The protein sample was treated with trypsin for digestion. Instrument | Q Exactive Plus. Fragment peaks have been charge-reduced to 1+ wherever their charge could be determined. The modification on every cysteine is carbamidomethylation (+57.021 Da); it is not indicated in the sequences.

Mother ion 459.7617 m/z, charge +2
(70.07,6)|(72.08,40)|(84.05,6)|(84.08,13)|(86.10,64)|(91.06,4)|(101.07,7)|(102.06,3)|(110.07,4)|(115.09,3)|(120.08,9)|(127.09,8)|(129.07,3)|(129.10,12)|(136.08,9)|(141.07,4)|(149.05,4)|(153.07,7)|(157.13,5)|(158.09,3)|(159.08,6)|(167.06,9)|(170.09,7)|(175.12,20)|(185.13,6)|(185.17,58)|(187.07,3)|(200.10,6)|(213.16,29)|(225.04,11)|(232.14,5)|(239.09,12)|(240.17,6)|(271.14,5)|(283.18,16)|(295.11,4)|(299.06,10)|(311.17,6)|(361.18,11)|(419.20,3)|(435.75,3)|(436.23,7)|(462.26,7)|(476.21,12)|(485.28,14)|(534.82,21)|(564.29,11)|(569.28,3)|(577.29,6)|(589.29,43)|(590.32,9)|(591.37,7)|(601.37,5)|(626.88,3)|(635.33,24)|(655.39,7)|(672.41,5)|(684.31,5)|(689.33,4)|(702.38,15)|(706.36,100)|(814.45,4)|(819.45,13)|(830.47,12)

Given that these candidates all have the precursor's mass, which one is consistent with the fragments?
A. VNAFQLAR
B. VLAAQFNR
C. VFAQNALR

It is B, VLAAQFNR.

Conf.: high, 99%
Annotation: 706.36 y6, 86.10 imm(L/I), 185.17 a2, 72.08 imm(V), 213.16 b2, 635.33 y5, 175.12 y1, 819.45 y7, 564.29 y4, 120.08 imm(F), 436.23 y3, 101.07 imm(Q), 84.05 imm(Q-NH3), 200.10 AQ internal, 185.13 LA internal, 157.13 LA-CO internal, 271.14 AAQ internal, 689.33 y6-NH3, 158.09 y1-NH3, 419.20 y3-NH3